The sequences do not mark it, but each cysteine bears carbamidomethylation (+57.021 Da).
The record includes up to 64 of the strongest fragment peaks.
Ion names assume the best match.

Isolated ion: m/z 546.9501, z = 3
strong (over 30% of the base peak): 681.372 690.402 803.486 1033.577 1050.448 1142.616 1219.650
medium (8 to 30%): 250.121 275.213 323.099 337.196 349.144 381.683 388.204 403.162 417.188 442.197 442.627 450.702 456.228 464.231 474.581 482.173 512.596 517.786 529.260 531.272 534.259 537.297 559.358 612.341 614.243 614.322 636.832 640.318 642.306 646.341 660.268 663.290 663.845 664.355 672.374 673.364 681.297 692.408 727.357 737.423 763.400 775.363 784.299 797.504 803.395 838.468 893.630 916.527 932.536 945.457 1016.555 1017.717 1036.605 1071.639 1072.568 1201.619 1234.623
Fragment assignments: y2 at 275.213, y5 at 559.358, y6 at 690.402, y7 at 803.486, y8 at 932.536, y9 at 1033.577, y10 at 1219.650, y12²⁺ at 681.372, y6-NH3 at 673.364, y6-NH3²⁺ at 337.196, y9-NH3 at 1016.555, y11-H2O²⁺ at 636.832, y12-H2O²⁺ at 672.374, b4-NH3 at 403.162, a2 at 250.121
First choice: NYAAWTELMNGLKK
Confidence in the match: almost certain
Formula: C74H115N19O21S
Calculated mass: 1637.8236 Da
Mass error: +3.0 ppm
Intensity explained: 39%
Backbone bonds with an ion: 8 of 13
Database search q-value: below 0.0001
Species: Flavobacterium johnsoniae
Precursor neutral mass: 1637.828 Da
Stretches of unproven order: N1-Y2, N10-L12

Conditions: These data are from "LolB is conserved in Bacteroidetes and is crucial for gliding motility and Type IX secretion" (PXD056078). This sample is of Flavobacterium johnsoniae origin. The proteins underwent trypsin digestion. What were the spectra measured on? timsTOF Pro.